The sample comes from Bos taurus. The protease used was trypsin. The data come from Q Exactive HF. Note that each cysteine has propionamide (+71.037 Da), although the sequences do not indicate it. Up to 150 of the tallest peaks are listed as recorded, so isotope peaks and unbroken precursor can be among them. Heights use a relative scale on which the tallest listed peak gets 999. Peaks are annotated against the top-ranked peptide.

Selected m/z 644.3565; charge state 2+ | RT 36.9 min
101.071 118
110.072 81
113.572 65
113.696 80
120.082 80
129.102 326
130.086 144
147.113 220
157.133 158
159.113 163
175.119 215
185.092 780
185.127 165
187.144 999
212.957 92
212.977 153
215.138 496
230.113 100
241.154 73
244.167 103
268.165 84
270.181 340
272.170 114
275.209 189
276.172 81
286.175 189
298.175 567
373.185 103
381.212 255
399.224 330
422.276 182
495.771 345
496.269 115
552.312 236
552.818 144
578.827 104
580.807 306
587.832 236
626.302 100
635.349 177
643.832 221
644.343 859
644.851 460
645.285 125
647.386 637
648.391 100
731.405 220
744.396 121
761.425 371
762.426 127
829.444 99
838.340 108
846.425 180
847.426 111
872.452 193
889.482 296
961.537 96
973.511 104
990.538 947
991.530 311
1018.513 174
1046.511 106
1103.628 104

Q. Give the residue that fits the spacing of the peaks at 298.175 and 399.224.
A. The gap comes to 101.049. The residue that fits is threonine (T), residue mass 101.048.

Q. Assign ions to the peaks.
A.
ion	m/z
LT-CO internal	187.14
y8	990.54
b2	185.09
y5	647.39
b3	298.18
LT internal	215.14
y6	761.43
y8++	495.77
a3	270.18
b4	399.22
y1-H2O	129.10
y7	889.48
y6++	381.21
y10++	587.83
y9++	552.31
y1	147.11
y7-NH3	872.45
y2	275.21
ALT internal	286.18
y3	422.28
parent-H2O++	635.35
AL internal	185.13
AL-CO internal	157.13
y1-NH3	130.09
y9++ isotope	552.82
y6 isotope	762.43
y6-NH3	744.40
imm(Q)	101.07
y8++ isotope	496.27
y9	1103.63
y8-NH3	973.51
y10-H2O++	578.83
PQF internal	373.19
y5 isotope	648.39
TQ internal	230.11
ALT-H2O internal	268.17
FK internal	276.17
imm(F)	120.08

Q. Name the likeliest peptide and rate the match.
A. (ac)-AALTQNPQFKK - 0.99

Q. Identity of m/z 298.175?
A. mz=298.175; ion=b3; description=the first 3 residues (AAL), charge 1+